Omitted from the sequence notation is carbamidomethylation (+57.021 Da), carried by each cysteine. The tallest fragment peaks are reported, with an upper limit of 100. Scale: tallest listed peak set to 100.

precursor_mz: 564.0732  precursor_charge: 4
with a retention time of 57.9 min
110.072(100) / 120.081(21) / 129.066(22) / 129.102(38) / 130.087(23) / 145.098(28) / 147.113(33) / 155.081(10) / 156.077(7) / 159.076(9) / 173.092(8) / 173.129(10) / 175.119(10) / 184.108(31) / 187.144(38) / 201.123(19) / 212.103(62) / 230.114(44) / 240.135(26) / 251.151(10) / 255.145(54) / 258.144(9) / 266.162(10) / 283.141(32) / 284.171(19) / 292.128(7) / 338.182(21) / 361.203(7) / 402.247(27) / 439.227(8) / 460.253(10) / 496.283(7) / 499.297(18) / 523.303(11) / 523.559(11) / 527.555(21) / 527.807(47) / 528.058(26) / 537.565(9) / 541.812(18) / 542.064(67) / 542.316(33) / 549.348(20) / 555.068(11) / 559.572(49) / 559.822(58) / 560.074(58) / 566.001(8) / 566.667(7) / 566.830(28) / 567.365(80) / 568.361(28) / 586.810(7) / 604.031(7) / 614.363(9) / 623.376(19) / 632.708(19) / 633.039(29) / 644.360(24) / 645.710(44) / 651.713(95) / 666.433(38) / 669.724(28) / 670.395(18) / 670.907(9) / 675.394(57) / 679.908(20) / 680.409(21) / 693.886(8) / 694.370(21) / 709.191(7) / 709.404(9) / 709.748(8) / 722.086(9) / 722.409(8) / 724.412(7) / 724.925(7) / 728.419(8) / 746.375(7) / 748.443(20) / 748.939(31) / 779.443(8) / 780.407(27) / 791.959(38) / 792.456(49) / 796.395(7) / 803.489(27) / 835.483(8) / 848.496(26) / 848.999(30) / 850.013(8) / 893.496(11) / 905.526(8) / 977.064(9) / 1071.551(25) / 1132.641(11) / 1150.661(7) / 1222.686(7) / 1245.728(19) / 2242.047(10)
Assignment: AGTAGSLLSHLLSLEHVGILHK [99%]
Error: -0.2 ppm
Protein match: Centrosome-associated protein 350 (CEP350, Q5VT06)
Residues: 752-773
Measured neutral mass: 2252.264 Da
Labelled peaks:
mz,ion
110.072,immonium H
129.066,b2
129.102,y1-H2O
130.087,y1-NH3
145.098,internal-TA-CO
147.113,y1
155.081,internal-TA-H2O
159.076,internal-GT
173.092,internal-TA
173.129,internal-SL-CO
201.123,internal-SL
212.103,b3-H2O
230.114,b3
240.135,internal-GSL-H2O
251.151,internal-HL
258.144,internal-GSL
266.162,y2-H2O
283.141,b4-H2O
284.171,y2
338.182,internal-LSH
402.247,y7^2+
439.227,b10-H2O^2+
499.297,y13^3+
523.303,y9^2+
559.572,p-H2O^4+
559.822,p-NH3^4+
560.074,p-NH3^4+ isotope
566.001,y15^3+
566.830,y10^2+
567.365,y5
614.363,y11-H2O^2+
623.376,y11^2+
632.708,y17^3+
633.039,y17^3+ isotope
651.713,y18^3+
666.433,y6
670.907,y12-H2O^2+
675.394,y19^3+
679.908,y12^2+
680.409,y12^2+ isotope
748.443,y13^2+
748.939,y13^2+ isotope
791.959,y14^2+
792.456,y14^2+ isotope
803.489,y7
848.496,y15^2+
848.999,y15^2+ isotope
977.064,y18^2+
1132.641,y10
1245.728,y11

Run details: organism=Homo sapiens. Fragmentation type: HCD.